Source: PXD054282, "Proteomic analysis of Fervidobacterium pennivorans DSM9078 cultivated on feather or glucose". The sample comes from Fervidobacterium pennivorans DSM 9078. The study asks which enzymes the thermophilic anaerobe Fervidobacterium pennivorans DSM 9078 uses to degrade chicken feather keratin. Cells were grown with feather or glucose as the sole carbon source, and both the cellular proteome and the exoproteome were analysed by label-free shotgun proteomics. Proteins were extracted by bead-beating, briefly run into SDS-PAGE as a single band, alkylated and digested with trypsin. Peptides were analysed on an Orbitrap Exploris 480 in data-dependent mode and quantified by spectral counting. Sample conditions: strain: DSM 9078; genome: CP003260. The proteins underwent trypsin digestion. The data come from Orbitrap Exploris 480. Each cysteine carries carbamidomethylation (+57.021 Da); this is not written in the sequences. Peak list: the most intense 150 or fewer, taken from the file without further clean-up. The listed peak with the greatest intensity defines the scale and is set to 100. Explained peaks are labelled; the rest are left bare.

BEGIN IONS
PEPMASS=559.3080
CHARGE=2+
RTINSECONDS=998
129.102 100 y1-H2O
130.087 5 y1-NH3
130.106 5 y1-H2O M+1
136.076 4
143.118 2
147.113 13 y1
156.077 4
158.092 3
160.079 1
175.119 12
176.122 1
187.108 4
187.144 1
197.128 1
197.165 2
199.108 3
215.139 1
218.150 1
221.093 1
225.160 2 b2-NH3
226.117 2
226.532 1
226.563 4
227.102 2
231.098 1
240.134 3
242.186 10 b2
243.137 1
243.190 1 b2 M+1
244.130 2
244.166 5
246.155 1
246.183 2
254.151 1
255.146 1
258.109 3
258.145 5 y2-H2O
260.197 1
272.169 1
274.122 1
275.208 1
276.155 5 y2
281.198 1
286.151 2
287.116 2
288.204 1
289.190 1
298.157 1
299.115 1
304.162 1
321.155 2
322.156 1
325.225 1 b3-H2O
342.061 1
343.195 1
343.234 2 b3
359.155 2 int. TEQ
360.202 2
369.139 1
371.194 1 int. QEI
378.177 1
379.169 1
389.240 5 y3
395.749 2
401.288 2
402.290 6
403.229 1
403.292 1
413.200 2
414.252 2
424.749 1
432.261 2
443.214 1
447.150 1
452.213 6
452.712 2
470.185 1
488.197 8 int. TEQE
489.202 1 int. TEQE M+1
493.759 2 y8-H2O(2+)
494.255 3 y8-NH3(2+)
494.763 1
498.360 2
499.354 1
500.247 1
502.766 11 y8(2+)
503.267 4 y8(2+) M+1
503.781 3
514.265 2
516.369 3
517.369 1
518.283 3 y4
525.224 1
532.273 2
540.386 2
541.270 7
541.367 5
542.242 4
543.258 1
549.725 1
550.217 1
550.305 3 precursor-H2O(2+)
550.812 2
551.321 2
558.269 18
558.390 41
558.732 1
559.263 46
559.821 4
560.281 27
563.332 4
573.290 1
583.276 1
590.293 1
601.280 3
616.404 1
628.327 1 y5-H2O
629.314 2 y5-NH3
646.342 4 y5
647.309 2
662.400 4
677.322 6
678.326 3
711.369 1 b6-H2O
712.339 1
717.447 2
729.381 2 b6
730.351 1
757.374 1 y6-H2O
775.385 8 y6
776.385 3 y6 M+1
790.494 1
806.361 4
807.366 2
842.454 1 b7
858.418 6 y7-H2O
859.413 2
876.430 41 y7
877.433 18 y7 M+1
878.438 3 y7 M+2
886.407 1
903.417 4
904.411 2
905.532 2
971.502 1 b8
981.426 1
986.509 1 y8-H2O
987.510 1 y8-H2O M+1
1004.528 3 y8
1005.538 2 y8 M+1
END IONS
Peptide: LKTEQEIEK
Confidence: confident
Calculated mass: 1116.6027 Da | Error: -1.1 ppm | Explained intensity: 45% | Cleavages seen: 8 of 8 | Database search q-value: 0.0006 | Species: Fervidobacterium pennivorans | Measured neutral mass: 1116.601 Da